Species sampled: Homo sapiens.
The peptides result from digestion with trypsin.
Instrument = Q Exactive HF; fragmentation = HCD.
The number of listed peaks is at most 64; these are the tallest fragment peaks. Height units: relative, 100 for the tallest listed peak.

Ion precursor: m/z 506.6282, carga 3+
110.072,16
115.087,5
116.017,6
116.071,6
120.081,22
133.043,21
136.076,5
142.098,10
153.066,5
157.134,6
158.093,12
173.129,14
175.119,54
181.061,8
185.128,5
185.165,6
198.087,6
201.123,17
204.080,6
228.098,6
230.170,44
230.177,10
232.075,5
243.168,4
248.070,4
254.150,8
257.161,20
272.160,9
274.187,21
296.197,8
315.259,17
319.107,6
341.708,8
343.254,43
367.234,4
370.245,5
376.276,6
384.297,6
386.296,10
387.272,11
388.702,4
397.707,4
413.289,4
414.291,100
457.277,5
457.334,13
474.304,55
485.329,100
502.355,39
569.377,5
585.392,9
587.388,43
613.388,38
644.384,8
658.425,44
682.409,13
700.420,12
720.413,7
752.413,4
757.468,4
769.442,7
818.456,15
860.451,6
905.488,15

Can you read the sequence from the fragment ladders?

Precursor: m/z 506.6282; charge: 3+; neutral mass: 1516.863 Da.

The y-ion series, read from the C-terminus, with a start of 19.018 (water plus a proton):
y1 175.119: +156.101 = R
y2 274.187: +99.068 = V
y3 387.272: +113.085 = L/I
y4 474.304: +87.032 = S
y5 587.388: +113.084 = L/I
y6 658.425: +71.037 = A
y7 818.456: +160.031 = C(+57.02)
y8 905.488: +87.032 = S
Going from the last y ion to the whole peptide (MH+): 612.38 = an unresolved gap

Series: b; read from: N-terminus; start: a proton (1.007):
b1 343.254: +342.247 = L/I with the terminal +229.16
b2 414.291: +71.037 = A
b3 485.329: +71.038 = A
b4 613.388: +128.059 = Q
b5 700.420: +87.032 = S
b6 860.451: +160.031 = C(+57.02)

Peptide: [TMT6plex]-LAAQSC[Carbamidomethyl]ALSLVR | calculated mass: 1516.860 Da. Telling L from I takes more than these masses.

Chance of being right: 0.99
Peak annotations: b2 (414.291); b3 (485.329); y4 (474.304); y1 (175.119); y6 (658.425); tag ion (230.170); b1 (343.254); y5 (587.388); b4 (613.388); y2 (274.187); immonium C(cam) (133.043); y2-NH3 (257.161); a1 (315.259); int LS (201.123); y8 (905.488); y7 (818.456); int LS-CO (173.129); a3 (457.334); b5-H2O (682.409); y1-NH3 (158.093); b5 (700.420); y3 (387.272); a2 (386.296); a4 (585.392); int ALS (272.160); int ALS-H2O (254.150); b6 (860.451); int AL-CO (157.134); int C[Carbamidomethyl]A-CO (204.080); int SC[Carbamidomethyl]A (319.107); y3-NH3 (370.245); int AL (185.128); int C[Carbamidomethyl]A (232.075); y5-H2O (569.377); y4-NH3 (457.277); int SC[Carbamidomethyl] (248.070)